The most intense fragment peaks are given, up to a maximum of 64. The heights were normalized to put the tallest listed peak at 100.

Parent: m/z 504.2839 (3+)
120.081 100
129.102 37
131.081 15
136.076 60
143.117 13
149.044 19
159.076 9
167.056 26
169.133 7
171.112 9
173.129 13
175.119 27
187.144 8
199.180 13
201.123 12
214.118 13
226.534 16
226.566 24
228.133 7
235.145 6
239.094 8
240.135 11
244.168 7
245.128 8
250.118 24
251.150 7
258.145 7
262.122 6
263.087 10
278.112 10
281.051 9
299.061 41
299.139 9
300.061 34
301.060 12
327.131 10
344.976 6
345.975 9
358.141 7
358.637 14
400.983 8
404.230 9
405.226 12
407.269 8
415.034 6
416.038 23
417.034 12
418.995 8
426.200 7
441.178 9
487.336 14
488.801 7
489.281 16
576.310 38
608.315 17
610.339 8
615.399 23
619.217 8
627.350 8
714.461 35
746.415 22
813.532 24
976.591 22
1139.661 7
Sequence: GTVNYYVVQALKR - near certain, 99%
Theoretical neutral mass: 1509.8304 Da
Intensity explained: 29%
Cleavages seen: 9 of 12
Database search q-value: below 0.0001
Taxon: Fervidobacterium pennivorans
Precursor neutral mass: 1509.830 Da
Order taken from the database: G1-T2, A10-K12
Peak annotations: 175.119: y1 | 487.336: y4 | 244.168: y4 2+ | 615.399: y5 | 714.461: y6 | 813.532: y7 | 407.269: y7 2+ | 976.591: y8 | 488.801: y8 2+ | 1139.661: y9 | 627.350: y10 2+ | 159.076: b2 | 258.145: b3 | 240.135: b3-H2O | 131.081: a2 | 426.200: int. YYV | 441.178: int. NYY | 136.076: immonium Y

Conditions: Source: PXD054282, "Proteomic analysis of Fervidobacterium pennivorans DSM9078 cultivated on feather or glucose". The sample was taken from Fervidobacterium pennivorans DSM 9078. The digestion used trypsin. The data come from Orbitrap Exploris 480.